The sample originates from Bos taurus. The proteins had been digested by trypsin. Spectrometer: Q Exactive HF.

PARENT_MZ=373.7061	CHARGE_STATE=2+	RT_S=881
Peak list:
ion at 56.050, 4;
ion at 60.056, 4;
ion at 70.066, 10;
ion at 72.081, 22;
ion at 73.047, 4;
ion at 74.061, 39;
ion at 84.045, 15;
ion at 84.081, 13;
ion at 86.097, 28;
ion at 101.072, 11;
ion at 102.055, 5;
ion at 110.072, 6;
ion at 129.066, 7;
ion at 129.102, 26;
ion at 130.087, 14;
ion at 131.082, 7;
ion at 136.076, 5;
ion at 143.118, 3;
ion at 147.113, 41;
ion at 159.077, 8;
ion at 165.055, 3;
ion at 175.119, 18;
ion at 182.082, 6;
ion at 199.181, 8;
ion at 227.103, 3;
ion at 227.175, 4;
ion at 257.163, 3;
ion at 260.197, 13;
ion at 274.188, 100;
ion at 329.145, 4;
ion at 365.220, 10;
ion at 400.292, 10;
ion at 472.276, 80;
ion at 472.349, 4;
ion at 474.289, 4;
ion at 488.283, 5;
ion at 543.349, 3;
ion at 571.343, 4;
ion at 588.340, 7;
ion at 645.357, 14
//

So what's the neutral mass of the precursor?
745.398 Da, where the mass equals 2 times (m/z − 1.00728).

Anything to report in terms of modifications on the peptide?
None to report.

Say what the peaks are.
y1 147.11, y2 260.20, y4 474.29, y5 588.34, y6 645.36, b2 159.08, y1-H2O 129.10, y1-NH3 130.09, a1 74.06, a2 131.08, internal-NDV 329.15, immonium V 72.08, immonium K-NH3 84.08, immonium L/I 86.10

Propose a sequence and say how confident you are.
TGNDVLK (0.99)

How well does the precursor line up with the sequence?
Calculation gives m/z 373.7058, hence an error of +0.8 ppm.

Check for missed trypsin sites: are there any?
None were missed.